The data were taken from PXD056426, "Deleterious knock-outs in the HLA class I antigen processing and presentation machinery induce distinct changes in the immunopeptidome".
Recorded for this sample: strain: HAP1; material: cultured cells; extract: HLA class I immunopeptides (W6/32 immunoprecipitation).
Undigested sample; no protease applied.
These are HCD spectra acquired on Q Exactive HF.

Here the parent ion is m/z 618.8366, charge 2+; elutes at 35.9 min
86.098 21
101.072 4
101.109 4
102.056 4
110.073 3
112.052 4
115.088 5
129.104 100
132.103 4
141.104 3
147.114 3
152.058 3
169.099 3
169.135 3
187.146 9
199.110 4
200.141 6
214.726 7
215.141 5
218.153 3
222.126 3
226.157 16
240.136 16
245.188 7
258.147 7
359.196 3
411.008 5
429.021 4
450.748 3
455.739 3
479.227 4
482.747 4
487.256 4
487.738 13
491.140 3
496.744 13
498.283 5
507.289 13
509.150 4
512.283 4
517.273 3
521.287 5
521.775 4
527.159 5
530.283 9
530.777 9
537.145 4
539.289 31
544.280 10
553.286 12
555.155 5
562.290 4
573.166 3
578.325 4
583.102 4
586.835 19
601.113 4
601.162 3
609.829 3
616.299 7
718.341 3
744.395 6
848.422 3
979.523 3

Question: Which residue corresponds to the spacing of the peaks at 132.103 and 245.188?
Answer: The distance between the peaks is 113.085, which fits the residue mass of leucine or isoleucine (L/I), 113.084.

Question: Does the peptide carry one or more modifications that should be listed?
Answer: Yes, it has oxidation on M7.

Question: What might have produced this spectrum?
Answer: KETQEKM[Oxidation]TIL (prob. 0.99)

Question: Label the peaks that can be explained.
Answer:
86.098	imm. L/I
101.072	imm. Q
101.109	a1
102.056	imm. E
132.103	y1
240.136	b2-H2O
245.188	y2
258.147	b2
359.196	b3
487.256	b4
487.738	b8-H2O++
496.744	b8++
544.280	b9-H2O++
553.286	b9++
586.835	parent-CH4SO++
609.829	parent-H2O++
616.299	b5
744.395	b6
979.523	y8